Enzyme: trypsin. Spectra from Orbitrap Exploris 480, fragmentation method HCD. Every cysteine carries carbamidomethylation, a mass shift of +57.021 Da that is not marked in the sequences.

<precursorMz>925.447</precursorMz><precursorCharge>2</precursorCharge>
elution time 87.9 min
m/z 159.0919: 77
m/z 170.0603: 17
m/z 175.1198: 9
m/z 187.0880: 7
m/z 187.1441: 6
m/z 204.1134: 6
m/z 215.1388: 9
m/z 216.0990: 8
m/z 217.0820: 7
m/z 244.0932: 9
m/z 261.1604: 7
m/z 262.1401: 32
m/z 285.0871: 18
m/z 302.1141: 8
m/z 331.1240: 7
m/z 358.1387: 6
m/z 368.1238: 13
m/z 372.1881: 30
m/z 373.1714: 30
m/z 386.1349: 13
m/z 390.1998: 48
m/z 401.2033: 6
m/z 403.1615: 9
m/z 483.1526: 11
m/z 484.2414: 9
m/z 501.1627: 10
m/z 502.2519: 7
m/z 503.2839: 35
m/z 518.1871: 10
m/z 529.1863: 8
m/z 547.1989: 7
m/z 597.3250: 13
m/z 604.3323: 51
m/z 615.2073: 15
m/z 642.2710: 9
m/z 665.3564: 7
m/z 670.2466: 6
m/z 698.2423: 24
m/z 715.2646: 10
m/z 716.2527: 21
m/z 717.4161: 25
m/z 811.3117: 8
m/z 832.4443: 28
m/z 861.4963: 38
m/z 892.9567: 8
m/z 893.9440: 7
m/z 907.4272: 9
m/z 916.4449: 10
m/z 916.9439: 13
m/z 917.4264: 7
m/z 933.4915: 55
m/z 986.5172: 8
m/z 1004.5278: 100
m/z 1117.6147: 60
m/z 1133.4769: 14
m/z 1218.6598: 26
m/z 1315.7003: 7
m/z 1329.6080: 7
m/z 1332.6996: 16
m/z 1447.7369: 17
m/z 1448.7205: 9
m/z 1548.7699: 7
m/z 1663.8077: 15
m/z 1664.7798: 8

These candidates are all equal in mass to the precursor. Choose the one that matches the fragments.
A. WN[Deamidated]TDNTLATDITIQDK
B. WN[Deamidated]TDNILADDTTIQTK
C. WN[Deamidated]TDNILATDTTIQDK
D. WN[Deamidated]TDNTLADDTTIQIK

A, WN[Deamidated]TDNTLATDITIQDK. Match counts for b and y ions: 18 for A, 8 for B, 12 for C and 11 for D.

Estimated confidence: 0.99
Assignments:
159.0919  immonium W
187.1441  int(TL-CO)
215.1388  int(TL)
216.0990  int(NT)
217.0820  int(N[Deamidated]T)
244.0932  int(QD)
262.1401  y2
285.0871  b2-NH3
302.1141  b2
331.1240  int(TDN)
372.1881  y3-H2O
373.1714  y3-NH3
386.1349  b3-NH3
390.1998  y3
401.2033  int(LATD)
403.1615  b3
501.1627  b4-NH3
503.2839  y4
518.1871  b4
604.3323  y5
615.2073  b5-NH3
715.2646  b6-H2O
716.2527  b6-NH3
717.4161  y6
832.4443  y7
916.4449  precursor-H2O++
916.9439  precursor-H2O++ isotope
933.4915  y8
986.5172  y9-H2O
1004.5278  y9
1117.6147  y10
1133.4769  b10
1218.6598  y11
1329.6080  b12-H2O
1332.6996  y12
1447.7369  y13
1548.7699  y14
1663.8077  y15